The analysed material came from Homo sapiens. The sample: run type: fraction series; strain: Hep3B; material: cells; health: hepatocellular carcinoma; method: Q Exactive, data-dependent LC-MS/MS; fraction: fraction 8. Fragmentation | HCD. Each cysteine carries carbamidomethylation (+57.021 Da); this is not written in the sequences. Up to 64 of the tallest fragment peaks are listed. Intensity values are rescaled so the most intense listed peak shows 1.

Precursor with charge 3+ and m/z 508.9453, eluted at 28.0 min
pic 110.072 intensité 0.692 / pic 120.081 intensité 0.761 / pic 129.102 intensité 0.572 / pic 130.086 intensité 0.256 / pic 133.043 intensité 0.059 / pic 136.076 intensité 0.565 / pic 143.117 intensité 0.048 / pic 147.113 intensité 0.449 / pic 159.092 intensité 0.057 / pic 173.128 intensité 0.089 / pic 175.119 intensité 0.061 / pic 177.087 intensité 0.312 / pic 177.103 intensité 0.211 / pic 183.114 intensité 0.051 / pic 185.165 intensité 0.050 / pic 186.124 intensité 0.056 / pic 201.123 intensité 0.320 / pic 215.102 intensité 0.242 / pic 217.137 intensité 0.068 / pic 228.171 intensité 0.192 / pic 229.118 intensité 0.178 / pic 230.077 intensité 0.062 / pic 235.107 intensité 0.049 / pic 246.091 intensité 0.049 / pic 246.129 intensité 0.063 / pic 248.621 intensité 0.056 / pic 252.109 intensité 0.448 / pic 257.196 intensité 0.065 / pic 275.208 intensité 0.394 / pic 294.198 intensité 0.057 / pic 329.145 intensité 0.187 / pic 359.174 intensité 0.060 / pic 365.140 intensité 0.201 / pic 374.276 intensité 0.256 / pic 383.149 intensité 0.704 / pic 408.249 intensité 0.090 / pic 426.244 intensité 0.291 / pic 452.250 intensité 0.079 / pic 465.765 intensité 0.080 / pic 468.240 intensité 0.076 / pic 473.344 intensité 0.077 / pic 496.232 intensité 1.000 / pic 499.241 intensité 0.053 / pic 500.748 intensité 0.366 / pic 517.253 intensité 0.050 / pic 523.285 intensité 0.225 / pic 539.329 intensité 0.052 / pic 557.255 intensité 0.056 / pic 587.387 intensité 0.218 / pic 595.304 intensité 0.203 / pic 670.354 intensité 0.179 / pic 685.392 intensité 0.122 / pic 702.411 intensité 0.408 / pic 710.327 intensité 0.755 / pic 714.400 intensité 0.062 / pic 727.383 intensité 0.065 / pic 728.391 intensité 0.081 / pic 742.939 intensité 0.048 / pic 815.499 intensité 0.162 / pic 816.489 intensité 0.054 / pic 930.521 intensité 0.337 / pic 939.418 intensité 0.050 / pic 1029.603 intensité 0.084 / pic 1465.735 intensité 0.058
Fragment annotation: 147.113 is y1; 275.208 is y2; 374.276 is y3; 473.344 is y4; 587.387 is y5; 294.198 is y5 2+; 702.411 is y6; 815.499 is y7; 408.249 is y7 2+; 930.521 is y8; 465.765 is y8 2+; 1029.603 is y9; 252.109 is b2; 383.149 is b3; 496.232 is b4; 248.621 is b4 2+; 595.304 is b5; 710.327 is b6; 129.102 is y1-H2O; 130.086 is y1-NH3; 257.196 is y2-H2O; 685.392 is y6-NH3; 365.140 is b3-H2O; 468.240 is a4; 201.123 is DL-CO internal; 215.102 is VD internal; 228.171 is VK internal; 229.118 is DL internal; 230.077 is DN internal; 246.091 is NM internal; 329.145 is DNV internal; 359.174 is NMI internal; 110.072 is imm H
Candidate sequences:
* HNMIVDLDNVVKK (0.99)
Mods: none | Chemical formula: C66H113N19O20S | Monoisotopic mass: 1523.8130 Da | Taxon: Homo sapiens